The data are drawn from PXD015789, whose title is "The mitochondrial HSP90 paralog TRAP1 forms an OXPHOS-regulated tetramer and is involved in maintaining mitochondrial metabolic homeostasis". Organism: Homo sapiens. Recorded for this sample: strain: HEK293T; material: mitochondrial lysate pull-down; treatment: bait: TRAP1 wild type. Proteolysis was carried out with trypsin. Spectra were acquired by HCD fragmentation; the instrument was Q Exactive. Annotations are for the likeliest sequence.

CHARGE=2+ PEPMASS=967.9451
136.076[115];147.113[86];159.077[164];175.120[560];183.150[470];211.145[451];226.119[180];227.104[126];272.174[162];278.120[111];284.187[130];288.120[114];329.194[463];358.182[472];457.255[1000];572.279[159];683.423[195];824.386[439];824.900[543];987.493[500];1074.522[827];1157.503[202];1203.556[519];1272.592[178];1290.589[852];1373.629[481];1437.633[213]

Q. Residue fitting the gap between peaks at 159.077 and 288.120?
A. The residue mass of glutamate (E) is 129.043, which matches the gap of 129.043.

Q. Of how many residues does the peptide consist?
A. Its length is 18 residues.

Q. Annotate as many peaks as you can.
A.
| m/z | ion |
|---|---|
| 175.120 | y1 +R |
| 272.174 | y2 +P |
| 329.194 | y3 +G |
| 457.255 | y4 +Q |
| 572.279 | y5 +D |
| 987.493 | y9 |
| 1074.522 | y10 +S |
| 1203.556 | y11 +E |
| 1290.589 | y12 +S |
| 1437.633 | y13 +M(+15.99) |
| 824.386 | y15 2+ +PL |
| 159.077 | b2 +TG |
| 288.120 | b3 +E |
| 1272.592 | y12-H2O |
| 1373.629 | y13-CH4SO |
| 183.150 | internal PL-CO |
| 211.145 | internal PL |
| 227.104 | internal EP |
| 358.182 | internal PLM(+15.99) |

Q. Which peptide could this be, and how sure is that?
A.
#1 TGEPLM(+15.99)SESTSNIDQGPR (prob. 99%)